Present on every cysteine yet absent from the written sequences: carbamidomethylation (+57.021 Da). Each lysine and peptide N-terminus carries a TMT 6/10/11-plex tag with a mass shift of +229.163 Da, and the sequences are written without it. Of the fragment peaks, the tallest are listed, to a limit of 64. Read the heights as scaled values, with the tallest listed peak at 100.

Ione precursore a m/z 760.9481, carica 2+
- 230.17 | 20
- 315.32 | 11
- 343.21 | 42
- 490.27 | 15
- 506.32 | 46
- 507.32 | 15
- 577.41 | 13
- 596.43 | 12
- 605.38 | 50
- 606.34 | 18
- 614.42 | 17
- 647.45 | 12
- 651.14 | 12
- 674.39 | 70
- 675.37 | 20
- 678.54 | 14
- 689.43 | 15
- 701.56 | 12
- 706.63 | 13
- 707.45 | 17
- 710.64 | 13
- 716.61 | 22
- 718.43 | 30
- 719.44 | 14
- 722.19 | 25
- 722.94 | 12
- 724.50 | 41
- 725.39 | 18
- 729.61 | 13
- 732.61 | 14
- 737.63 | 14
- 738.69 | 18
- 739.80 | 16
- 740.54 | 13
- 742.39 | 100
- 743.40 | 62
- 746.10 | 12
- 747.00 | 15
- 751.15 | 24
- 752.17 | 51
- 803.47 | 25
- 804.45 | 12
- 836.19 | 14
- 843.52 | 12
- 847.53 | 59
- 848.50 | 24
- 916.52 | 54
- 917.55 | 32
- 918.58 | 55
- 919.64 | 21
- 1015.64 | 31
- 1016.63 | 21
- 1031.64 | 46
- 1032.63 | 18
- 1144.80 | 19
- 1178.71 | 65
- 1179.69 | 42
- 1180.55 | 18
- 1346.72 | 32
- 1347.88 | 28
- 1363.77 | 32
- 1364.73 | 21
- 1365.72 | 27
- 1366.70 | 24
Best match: LYVLEAILSDR
Assignment confidence: very strong
Not ruled out: n/a
Modified residues: only the fixed ones | Elemental formula: C67[13C]4H118N15[15N]O20 | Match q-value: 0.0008 | Protein's organism: Synechococcus elongatus | Observed mass: 1519.882 Da | Peptide ends: one end was not made by the enzyme
Assigned peaks:
- 230.17 | 20 = ?
- 315.32 | 11 = a1
- 343.21 | 42 = b1
- 490.27 | 15 = y4
- 506.32 | 46 = b2
- 507.32 | 15 = b2 isotope
- 577.41 | 13 = a3
- 596.43 | 12 = ?
- 605.38 | 50 = b3
- 606.34 | 18 = b3 isotope
- 614.42 | 17 = ?
- 647.45 | 12 = ?
- 651.14 | 12 = ?
- 674.39 | 70 = y6
- 675.37 | 20 = y6 isotope
- 678.54 | 14 = ?
- 689.43 | 15 = ?
- 701.56 | 12 = ?
- 706.63 | 13 = ?
- 707.45 | 17 = ?
- 710.64 | 13 = ?
- 716.61 | 22 = ?
- 718.43 | 30 = b4
- 719.44 | 14 = b4 isotope
- 722.19 | 25 = ?
- 722.94 | 12 = ?
- 724.50 | 41 = ?
- 725.39 | 18 = ?
- 729.61 | 13 = ?
- 732.61 | 14 = ?
- 737.63 | 14 = ?
- 738.69 | 18 = ?
- 739.80 | 16 = ?
- 740.54 | 13 = ?
- 742.39 | 100 = ?
- 743.40 | 62 = ?
- 746.10 | 12 = ?
- 747.00 | 15 = ?
- 751.15 | 24 = ?
- 752.17 | 51 = p-H2O 2+
- 803.47 | 25 = y7
- 804.45 | 12 = y7 isotope
- 836.19 | 14 = ?
- 843.52 | 12 = ?
- 847.53 | 59 = b5
- 848.50 | 24 = b5 isotope
- 916.52 | 54 = y8
- 917.55 | 32 = y8 isotope
- 918.58 | 55 = b6
- 919.64 | 21 = b6 isotope
- 1015.64 | 31 = y9
- 1016.63 | 21 = y9 isotope
- 1031.64 | 46 = b7
- 1032.63 | 18 = b7 isotope
- 1144.80 | 19 = b8
- 1178.71 | 65 = y10
- 1179.69 | 42 = y10 isotope
- 1180.55 | 18 = ?
- 1346.72 | 32 = b10
- 1347.88 | 28 = b10 isotope
- 1363.77 | 32 = ?
- 1364.73 | 21 = ?
- 1365.72 | 27 = ?
- 1366.70 | 24 = ?

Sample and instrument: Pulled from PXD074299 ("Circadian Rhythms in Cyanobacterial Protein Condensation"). The specimen is from Synechococcus elongatus PCC 7942 = FACHB-805. Sample details: strain: PCC 7942; time: dawn; extract: soluble supernatant fraction. Enzymatic digestion was performed using trypsin. Recorded with CID fragmentation (instrument: Orbitrap Fusion Lumos). The fragment scans are low resolution (about ±0.5 m/z).